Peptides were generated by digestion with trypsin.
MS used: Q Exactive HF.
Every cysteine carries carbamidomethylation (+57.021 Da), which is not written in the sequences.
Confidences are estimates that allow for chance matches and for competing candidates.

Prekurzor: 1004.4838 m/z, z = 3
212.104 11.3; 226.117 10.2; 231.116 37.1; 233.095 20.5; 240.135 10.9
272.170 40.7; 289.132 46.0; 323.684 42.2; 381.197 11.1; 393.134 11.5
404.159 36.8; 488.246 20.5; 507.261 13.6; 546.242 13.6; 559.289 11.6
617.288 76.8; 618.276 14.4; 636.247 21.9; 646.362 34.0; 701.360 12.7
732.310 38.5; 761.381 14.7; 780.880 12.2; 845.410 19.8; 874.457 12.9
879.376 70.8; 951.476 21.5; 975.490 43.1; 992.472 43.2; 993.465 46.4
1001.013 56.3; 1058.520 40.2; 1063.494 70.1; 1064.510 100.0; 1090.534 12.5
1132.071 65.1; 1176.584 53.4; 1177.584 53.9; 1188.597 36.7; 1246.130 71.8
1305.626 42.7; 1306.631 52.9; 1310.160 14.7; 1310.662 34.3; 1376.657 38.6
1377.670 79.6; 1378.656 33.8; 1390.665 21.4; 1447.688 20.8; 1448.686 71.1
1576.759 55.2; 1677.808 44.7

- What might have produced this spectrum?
  TMCKDIFDVLVEAGQTIDVDDSRVER [high]

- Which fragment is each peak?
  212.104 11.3 unknown; 226.117 10.2 unknown; 231.116 37.1 unknown; 233.095 20.5 b2; 240.135 10.9 unknown
272.170 40.7 unknown; 289.132 46.0 unknown; 323.684 42.2 y5²⁺; 381.197 11.1 y6²⁺; 393.134 11.5 b3
404.159 36.8 int CKD; 488.246 20.5 y8²⁺; 507.261 13.6 unknown; 546.242 13.6 unknown; 559.289 11.6 unknown
617.288 76.8 unknown; 618.276 14.4 unknown; 636.247 21.9 b5; 646.362 34.0 y5; 701.360 12.7 unknown
732.310 38.5 b6-NH3; 761.381 14.7 y6; 780.880 12.2 y14²⁺; 845.410 19.8 y15²⁺; 874.457 12.9 unknown
879.376 70.8 b7-NH3; 951.476 21.5 y17²⁺; 975.490 43.1 y8; 992.472 43.2 unknown; 993.465 46.4 unknown
1001.013 56.3 y18²⁺; 1058.520 40.2 y19²⁺; 1063.494 70.1 unknown; 1064.510 100.0 unknown; 1090.534 12.5 y9
1132.071 65.1 y20²⁺; 1176.584 53.4 unknown; 1177.584 53.9 unknown; 1188.597 36.7 y21²⁺; 1246.130 71.8 y22²⁺
1305.626 42.7 b11-NH3; 1306.631 52.9 b11-NH3 M+1; 1310.160 14.7 y23²⁺; 1310.662 34.3 y23²⁺ M+1; 1376.657 38.6 unknown
1377.670 79.6 unknown; 1378.656 33.8 unknown; 1390.665 21.4 unknown; 1447.688 20.8 unknown; 1448.686 71.1 unknown
1576.759 55.2 unknown; 1677.808 44.7 unknown

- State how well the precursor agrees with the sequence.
  That is an error of -2.7 ppm, since the calculated m/z is 1004.4865.

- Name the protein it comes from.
  Uncharacterized protein (DPMN_114153, A0A9D4KIX5), residues 458 to 483.

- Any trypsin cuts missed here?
  Missed after K4 and R23; count 2.